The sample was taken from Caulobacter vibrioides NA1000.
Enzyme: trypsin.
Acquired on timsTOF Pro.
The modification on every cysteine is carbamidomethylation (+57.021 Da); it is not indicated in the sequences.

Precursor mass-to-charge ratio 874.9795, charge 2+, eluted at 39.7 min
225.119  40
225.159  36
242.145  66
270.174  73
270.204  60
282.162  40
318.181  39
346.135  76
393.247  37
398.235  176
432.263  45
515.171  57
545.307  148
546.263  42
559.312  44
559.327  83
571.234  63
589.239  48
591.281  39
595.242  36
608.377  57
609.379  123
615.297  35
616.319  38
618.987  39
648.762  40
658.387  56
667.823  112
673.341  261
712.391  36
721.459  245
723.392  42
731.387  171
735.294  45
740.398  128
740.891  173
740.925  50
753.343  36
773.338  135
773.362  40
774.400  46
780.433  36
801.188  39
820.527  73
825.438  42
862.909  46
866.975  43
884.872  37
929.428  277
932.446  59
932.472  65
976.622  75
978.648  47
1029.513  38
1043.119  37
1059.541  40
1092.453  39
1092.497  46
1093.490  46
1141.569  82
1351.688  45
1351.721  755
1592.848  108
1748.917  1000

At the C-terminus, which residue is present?
That is glutamate (E).

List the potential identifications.
GVLQPILVRPSPDTAGE, probability 0.99

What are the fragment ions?
b4 398.235; y6-H2O 571.234; y6 589.239; b6 608.377; b7 721.459; y14-H2O 2+ 731.387; y14 2+ 740.398; y8 773.338; b8 820.527; y9 929.428; b9 976.622; y11 1141.569; y13 1351.721; y15 1592.848

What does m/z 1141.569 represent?
m/z 1141.569: y11, the last 11 residues (LVRPSPDTAGE), charge 1+.